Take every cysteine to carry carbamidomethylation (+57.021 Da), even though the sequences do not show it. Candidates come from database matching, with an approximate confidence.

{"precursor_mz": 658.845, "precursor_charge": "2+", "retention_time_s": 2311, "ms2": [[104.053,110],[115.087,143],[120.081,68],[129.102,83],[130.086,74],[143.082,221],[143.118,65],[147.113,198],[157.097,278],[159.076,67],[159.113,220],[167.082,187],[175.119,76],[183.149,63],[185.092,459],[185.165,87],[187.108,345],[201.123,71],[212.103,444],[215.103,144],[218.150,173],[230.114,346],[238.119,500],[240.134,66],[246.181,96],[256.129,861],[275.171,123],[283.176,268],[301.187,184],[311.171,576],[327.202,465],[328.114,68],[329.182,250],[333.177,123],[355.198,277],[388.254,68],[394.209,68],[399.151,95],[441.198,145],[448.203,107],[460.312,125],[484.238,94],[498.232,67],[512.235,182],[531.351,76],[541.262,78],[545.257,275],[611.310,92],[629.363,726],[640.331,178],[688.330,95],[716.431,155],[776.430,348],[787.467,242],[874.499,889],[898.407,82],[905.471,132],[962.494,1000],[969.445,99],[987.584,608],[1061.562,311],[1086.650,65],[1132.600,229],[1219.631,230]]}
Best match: PSAVGEFPGSLGAK
Conf.: near certain
Chemical formula: C59H93N15O19
Calculated monoisotopic mass: 1315.6772 Da
Explained intensity: 51%
Backbone bonds with an ion: 11 of 13
Taxon: Synechocystis sp.
Measured neutral mass: 1315.675 Da
Peptide ends: one end was not made by the enzyme
What each peak is: 962.494: y10, 256.129: b3, 629.363: y7, 238.119: b3-18, 327.202: a4, 185.092: b2, 776.430: y8, 1061.562: y11, 157.097: a2, 355.198: b4, 329.182: internal-SLGA, 1219.631: y13, 1132.600: y12, 147.113: y1, 167.082: b2-18, 218.150: y2, 905.471: y9, 275.171: y3, 688.330: b7, 129.102: y1-18, 541.262: b6, 130.086: y1-17, 201.123: y2-17, 388.254: y4, 120.081: F immonium, 394.209: b5-18, 159.076: internal-SA

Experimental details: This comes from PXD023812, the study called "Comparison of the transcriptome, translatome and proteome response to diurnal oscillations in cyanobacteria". organism=Synechocystis sp. PCC 6803 substr. GT-I. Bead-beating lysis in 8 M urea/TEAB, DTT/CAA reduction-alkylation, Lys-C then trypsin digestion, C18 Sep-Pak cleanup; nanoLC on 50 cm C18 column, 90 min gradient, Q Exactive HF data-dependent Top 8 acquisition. Experimental condition: strain: PCC 6803 substrain GT-I; material: cells; medium: BG-11; setting: turbidostat photobioreactor, artificial day-night light regime, 7% CO2. The enzyme used for digestion was trypsin. Run on Q Exactive HF, fragmented with HCD.